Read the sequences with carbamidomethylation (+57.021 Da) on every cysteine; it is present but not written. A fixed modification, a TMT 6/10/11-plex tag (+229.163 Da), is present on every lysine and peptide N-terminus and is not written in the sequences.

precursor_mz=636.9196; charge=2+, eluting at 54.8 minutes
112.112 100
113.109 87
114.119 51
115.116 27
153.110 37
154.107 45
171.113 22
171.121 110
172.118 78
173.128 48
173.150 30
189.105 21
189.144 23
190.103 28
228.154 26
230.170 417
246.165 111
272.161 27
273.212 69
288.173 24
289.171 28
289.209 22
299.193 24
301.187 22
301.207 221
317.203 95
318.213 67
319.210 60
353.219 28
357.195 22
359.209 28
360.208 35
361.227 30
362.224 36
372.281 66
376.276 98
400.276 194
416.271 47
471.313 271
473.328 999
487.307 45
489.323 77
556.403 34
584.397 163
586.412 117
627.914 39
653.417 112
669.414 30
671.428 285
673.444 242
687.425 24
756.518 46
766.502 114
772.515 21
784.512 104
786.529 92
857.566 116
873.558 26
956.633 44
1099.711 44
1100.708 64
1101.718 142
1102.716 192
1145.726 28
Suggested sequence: unidentified

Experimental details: The sample originates from Rattus norvegicus. For digestion, trypsin was used. Acquisition details: instrument Q Exactive, fragmentation HCD.